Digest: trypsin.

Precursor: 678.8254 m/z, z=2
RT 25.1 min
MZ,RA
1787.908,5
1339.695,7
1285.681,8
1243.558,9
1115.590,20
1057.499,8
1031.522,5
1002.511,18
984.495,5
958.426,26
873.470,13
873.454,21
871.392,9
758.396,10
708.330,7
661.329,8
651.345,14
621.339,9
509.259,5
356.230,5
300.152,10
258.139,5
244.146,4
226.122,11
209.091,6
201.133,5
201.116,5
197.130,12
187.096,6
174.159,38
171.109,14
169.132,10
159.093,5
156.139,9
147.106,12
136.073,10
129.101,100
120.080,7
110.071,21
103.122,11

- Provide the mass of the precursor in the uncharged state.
  Result 1355.636 Da; calc: (m/z − 1.00728) × 2.

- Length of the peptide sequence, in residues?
  The peptide is 11 residues long.

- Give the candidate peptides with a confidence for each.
  #1 IGEVSYEEFQR, probability 99%

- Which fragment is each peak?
  120.08 = imm. F, 136.07 = imm. Y, 300.15 = b3, 708.33 = y5, 871.39 = y6, 958.43 = y7, 1057.50 = y8, 1243.56 = y10
Probable second peptide in the scan: NKLEGLEDALQK/2 at m/z 679.37, with 356.23 = b3, 873.47 = y8, 1002.51 = y9, 1115.59 = y10